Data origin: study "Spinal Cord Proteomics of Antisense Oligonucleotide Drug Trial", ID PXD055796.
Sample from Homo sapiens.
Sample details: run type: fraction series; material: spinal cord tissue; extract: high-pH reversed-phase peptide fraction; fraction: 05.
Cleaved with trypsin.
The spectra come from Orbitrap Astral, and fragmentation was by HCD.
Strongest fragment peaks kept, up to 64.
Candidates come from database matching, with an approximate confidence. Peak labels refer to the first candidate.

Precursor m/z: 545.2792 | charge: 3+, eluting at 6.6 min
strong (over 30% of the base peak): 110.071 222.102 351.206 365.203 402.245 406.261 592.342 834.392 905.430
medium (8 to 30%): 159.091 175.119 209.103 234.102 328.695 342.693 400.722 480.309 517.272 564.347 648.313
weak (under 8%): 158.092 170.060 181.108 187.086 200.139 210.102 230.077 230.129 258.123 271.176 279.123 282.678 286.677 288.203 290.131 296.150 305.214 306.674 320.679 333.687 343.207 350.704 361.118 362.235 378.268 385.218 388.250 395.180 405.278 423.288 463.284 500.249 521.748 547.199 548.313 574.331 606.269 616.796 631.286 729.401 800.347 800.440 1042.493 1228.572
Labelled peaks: 175.119 (y1 +R); 288.203 (y2 +I); 402.245 (y3 +N); 517.272 (y4 +D); 648.313 (y5 +M); 834.392 (y6 +W); 905.430 (y7 +A); 1042.493 (y8 +H); 521.748 (y8^2); 1228.572 (y9 +W); 406.261 (b1 +[TMTpro]-T); 592.342 (b2 +W); 729.401 (b3 +H); 365.203 (b3^2); 800.440 (b4 +A); 400.722 (b4^2); 616.796 (b7^2 +WMD); 158.092 (y1-NH3); 271.176 (y2-NH3); 385.218 (y3-NH3); 500.249 (y4-NH3); 631.286 (y5-NH3); 606.269 (y9-NH3^2); 574.331 (b2-H2O); 378.268 (a1); 564.347 (a2); 181.108 (internal-HA-CO); 209.103 (internal-HA); 230.077 (internal-DN); 230.129 (internal-AW-CO); 258.123 (internal-AW); 361.118 (internal-MDN); 395.180 (internal-WHA); 547.199 (internal-WMDN); 110.071 (imm H); 159.091 (imm W); 305.214 (whole tag)
Best match: [TMTpro]-TWHAWMDNIR (firm, 99%)
Modified residues: a TMTpro tag on the N-terminus | Elemental formula: C68[13C]7H109N19[15N]2O18S | Theoretical neutral mass: 1632.8156 Da | Intensity explained: 67% | Cleavages seen: 9 of 9 | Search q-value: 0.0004 | Protein: Valine--tRNA ligase (VARS1, P26640) | Measured neutral mass: 1632.816 Da | Order taken from the database: none